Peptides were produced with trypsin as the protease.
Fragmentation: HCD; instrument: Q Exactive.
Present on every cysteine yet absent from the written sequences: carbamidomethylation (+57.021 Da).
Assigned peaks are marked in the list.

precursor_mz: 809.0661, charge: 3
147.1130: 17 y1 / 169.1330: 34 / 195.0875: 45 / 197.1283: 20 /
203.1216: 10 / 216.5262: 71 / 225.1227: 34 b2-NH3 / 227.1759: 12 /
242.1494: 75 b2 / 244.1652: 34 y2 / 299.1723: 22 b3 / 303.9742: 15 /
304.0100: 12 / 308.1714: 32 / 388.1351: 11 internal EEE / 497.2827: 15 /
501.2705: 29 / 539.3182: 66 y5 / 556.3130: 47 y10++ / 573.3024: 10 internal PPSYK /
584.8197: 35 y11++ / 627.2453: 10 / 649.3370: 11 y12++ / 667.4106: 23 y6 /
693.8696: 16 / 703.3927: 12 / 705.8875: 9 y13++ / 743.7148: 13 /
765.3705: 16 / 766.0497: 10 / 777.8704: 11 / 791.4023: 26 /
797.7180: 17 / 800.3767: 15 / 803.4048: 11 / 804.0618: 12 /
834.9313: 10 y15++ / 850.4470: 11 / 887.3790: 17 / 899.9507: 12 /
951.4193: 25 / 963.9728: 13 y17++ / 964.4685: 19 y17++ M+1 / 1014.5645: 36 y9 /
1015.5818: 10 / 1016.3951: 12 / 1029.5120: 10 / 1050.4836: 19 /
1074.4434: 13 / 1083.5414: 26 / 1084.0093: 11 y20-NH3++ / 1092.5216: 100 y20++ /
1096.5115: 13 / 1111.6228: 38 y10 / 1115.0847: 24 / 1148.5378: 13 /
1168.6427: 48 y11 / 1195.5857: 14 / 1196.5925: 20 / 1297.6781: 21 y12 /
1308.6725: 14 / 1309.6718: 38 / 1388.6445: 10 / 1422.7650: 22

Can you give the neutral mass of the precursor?
2424.176 Da [(m/z − 1.00728) × 3].

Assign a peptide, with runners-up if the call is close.
LQGAEEEEELEGPPSYKPPTPK (0.99)

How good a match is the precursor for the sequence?
The computed m/z is 809.0638; the error is therefore +2.8 ppm.

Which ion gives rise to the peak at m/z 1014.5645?
Assignment for m/z 1014.5645: y9, i.e. the last 9 residues (PSYKPPTPK), charge 1+.

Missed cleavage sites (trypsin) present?
No.